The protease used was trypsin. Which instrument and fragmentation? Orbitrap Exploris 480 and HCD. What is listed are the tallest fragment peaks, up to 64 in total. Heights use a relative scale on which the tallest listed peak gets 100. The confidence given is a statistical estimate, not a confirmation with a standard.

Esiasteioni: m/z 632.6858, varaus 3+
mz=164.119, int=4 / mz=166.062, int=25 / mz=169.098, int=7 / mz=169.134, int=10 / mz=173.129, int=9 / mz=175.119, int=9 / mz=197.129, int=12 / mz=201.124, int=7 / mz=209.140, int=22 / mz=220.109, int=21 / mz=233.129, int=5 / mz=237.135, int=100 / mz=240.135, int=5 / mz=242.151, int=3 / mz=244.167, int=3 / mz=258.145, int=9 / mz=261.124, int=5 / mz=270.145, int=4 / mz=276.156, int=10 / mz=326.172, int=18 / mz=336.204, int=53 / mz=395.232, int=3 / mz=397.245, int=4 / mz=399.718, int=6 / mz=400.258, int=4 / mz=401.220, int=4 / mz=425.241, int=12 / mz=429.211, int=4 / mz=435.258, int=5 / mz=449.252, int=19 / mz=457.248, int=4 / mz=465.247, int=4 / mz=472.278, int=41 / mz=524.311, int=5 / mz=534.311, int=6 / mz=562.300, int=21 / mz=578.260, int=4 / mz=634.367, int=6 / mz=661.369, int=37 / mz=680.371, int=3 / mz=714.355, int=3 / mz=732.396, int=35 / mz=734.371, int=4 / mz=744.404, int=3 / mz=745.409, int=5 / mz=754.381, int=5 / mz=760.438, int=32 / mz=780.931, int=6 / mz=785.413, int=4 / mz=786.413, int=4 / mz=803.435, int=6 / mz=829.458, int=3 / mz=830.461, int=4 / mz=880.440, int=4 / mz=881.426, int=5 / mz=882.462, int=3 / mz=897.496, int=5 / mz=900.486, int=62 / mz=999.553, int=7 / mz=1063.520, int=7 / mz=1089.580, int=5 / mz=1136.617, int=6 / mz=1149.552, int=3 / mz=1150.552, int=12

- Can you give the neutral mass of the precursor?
  1895.036 Da, i.e. (m/z − 1.00728) × 3.

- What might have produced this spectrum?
  VHVPVEVHVPAPYPVEK - 98%

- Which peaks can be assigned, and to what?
  169.098 -> int. PA, 169.134 -> int. VP-CO, 197.129 -> int. VP, 209.140 -> a2, 233.129 -> int. PY-CO, 237.135 -> b2, 258.145 -> y2-H2O, 261.124 -> int. PY, 276.156 -> y2, 326.172 -> int. PVE, 336.204 -> b3, 425.241 -> int. VPVE, 429.211 -> int. PAPY, 449.252 -> b8++, 457.248 -> int. PYPV, 465.247 -> int. VEVH, 472.278 -> y4, 562.300 -> int. PVEVH, 661.369 -> b6, 732.396 -> y6, 760.438 -> b7, 780.931 -> y14++, 786.413 -> y7-NH3, 803.435 -> y7, 830.461 -> y15++, 897.496 -> b8, 900.486 -> y8, 999.553 -> y9, 1136.617 -> y10

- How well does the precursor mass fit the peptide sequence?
  Calculated m/z: 632.6841; error: +2.7 ppm.

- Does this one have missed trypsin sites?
  Count: 0.

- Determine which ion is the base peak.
  The m/z 237.135 peak is b2, meaning the first 2 residues (VH), charge 1+.

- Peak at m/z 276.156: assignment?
  m/z 276.156 is due to y2, that is, the last 2 residues (EK), charge 1+.